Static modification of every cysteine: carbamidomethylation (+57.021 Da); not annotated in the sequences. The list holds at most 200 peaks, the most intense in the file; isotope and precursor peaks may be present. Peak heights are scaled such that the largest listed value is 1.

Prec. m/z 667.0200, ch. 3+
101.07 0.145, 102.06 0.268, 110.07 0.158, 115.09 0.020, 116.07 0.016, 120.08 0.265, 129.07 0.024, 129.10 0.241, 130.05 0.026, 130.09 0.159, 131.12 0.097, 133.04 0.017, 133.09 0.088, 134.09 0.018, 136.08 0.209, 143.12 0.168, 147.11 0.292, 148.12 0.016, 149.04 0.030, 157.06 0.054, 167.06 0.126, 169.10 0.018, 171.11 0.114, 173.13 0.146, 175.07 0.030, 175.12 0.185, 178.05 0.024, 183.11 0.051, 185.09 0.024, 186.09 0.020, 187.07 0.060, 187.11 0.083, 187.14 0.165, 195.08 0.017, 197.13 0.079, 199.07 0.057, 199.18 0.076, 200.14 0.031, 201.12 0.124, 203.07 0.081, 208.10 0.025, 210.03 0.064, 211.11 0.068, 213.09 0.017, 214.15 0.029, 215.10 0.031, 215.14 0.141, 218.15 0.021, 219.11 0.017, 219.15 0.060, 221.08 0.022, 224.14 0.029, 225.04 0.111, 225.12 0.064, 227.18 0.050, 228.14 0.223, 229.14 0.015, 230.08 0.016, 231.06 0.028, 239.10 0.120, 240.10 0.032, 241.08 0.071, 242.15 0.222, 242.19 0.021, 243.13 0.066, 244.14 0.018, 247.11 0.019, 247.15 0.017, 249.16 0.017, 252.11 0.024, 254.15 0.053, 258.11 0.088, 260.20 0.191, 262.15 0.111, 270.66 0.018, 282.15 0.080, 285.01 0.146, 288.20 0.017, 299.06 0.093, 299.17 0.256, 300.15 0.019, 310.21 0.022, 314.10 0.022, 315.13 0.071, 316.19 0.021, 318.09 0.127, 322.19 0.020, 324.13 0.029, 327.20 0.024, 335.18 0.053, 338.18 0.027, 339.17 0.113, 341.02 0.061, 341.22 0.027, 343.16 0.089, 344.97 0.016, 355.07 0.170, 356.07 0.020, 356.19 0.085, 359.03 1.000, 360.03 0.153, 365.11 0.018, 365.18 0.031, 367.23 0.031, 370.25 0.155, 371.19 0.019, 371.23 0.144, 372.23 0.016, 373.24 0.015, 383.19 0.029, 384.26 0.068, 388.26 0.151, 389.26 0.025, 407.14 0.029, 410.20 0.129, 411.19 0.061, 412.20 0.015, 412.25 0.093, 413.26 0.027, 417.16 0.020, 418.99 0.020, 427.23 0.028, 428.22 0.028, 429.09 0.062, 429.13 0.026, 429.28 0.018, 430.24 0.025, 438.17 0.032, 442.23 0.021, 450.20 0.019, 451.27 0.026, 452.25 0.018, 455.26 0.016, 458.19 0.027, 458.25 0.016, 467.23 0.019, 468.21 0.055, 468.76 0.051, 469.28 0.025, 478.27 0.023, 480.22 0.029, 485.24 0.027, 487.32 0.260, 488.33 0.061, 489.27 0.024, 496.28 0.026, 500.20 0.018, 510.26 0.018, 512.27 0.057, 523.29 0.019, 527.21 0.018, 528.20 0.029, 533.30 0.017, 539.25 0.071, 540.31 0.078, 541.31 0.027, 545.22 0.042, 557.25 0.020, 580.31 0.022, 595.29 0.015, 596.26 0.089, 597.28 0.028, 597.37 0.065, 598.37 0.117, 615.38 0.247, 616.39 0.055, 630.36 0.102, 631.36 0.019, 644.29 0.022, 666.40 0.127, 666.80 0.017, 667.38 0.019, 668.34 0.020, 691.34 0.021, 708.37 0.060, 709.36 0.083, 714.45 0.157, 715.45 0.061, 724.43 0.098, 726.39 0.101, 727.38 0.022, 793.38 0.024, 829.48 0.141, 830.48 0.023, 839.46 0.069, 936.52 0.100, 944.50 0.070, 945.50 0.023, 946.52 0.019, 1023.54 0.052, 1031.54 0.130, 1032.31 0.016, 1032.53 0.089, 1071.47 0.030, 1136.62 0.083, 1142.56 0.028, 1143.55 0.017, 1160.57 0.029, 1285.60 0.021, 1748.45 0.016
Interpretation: LQGLQEGLESDDVQVQIK (0.90)
Mods: none; Formula: C85H143N23O32; Calculated mass: 1998.0269 Da; Explained intensity: 36%; Backbone bonds with an ion: 15 of 17; From protein: Maestro heat-like repeat-containing protein family member 2B (MROH2B, Q7Z745); Species: Homo sapiens; Precursor neutral mass: 1998.038 Da
Fragment matches:
| m/z | ion |
|---|---|
| 101.07 | Imm-Q |
| 102.06 | Imm-E |
| 129.10 | y1-H2O |
| 130.09 | y1-NH3 |
| 147.11 | y1 |
| 148.12 | y1+i |
| 214.15 | a2 |
| 224.14 | b2-H2O |
| 225.12 | b2-NH3 |
| 242.15 | b2 |
| 242.19 | y2-H2O |
| 260.20 | y2 |
| 282.15 | b3-NH3 |
| 299.17 | b3 |
| 300.15 | int(EGL) |
| 315.13 | int(QEG) |
| 318.09 | int(SDD) |
| 327.20 | int(VQV) |
| 341.22 | int(VQI) |
| 343.16 | int(DVQ) |
| 356.19 | int(QVQ) |
| 370.25 | y3-H2O |
| 371.23 | y3-NH3 |
| 372.23 | y3-NH3+i |
| 384.26 | a4 |
| 388.26 | y3 |
| 389.26 | y3+i |
| 412.25 | b4 |
| 413.26 | b4+i |
| 417.16 | int(SDDV) |
| 428.22 | int(GLQE) |
| 442.23 | int(DVQV) |
| 455.26 | int(VQVQ) |
| 458.19 | int(DDVQ) |
| 469.28 | int(QVQI) |
| 487.32 | y4 |
| 488.33 | y4+i |
| 523.29 | b5-NH3 |
| 540.31 | b5 |
| 615.38 | y5 |
| 616.39 | y5+i |
| 708.37 | b7-H2O |
| 709.36 | b7-NH3 |
| 714.45 | y6 |
| 715.45 | y6+i |
| 726.39 | b7 |
| 829.48 | y7 |
| 830.48 | y7+i |
| 839.46 | b8 |
| 944.50 | y8 |
| 945.50 | y8+i |
| 1031.54 | y9 |
| 1143.55 | y10-NH3 |
| 1160.57 | y10 |
| 1285.60 | b12 |

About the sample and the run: This sample is of Homo sapiens origin. Sample conditions: material: ejaculated spermatozoa. Protease: trypsin. The technique used to fragment the peptides was HCD.